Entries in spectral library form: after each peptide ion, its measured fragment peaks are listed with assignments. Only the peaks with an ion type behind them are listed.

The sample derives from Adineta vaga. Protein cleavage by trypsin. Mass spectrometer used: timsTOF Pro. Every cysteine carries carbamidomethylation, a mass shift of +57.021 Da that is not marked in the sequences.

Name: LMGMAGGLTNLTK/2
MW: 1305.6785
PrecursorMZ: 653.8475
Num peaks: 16
217.1381 14 a2
245.1299 7 b2
302.1532 27 b3
320.1094 10 int. MGM
391.1496 6 int. MGMA
475.2875 13 y4
503.2785 6 y10²⁺
576.3370 32 y5
689.4190 9 y6
746.4413 25 y7
803.4625 100 y8
874.5006 82 y9
1005.5360 13 y10
1045.5450 10 y11-NH3
1062.5619 89 y11
1193.6044 10 y12
Probability: 99%

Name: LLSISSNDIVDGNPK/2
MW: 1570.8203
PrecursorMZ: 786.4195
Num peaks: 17
244.1692 32 y2
296.1982 48 b3-H2O
314.2096 14 b3
404.1436 12 int. SSND
409.2816 14 b4-H2O
415.2317 38 y4
514.3223 18 b5
530.2589 52 y5
629.3284 74 y6
742.4105 39 y7
857.4384 29 y8
971.4841 31 y9
1058.5107 62 y10
1128.5179 13 y11-NH3
1145.5426 100 y11
1258.6364 25 y12
1345.6591 43 y13
Probability: 99%

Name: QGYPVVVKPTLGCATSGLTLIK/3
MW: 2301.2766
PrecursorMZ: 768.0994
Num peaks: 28
260.1965 8 y2
321.1574 7 a3
349.1523 41 b3
523.3606 13 int. PVVVK
526.3011 8 b10-H2O²⁺
528.2495 15 b5-NH3
626.3340 7 b6-H2O
627.3145 10 b6-NH3
644.4310 11 y6
652.0526 23 y19³⁺
652.3856 37 y19³⁺ isotope
706.4088 6 y20³⁺
725.4023 7 b7-H2O
731.4642 19 y7
743.4088 6 b7
762.0990 28 precursor-H2O³⁺
762.4312 71 precursor-NH3³⁺
780.4449 15 y15²⁺
780.9467 20 y15²⁺ isotope
829.9826 24 y16²⁺
832.5178 14 y8
879.5194 19 y17²⁺
903.5447 10 y9
914.9801 6 b18²⁺
929.0458 20 y18²⁺
977.5742 100 y19²⁺
1059.1049 9 y20²⁺
1120.6040 12 y11
Probability: 99%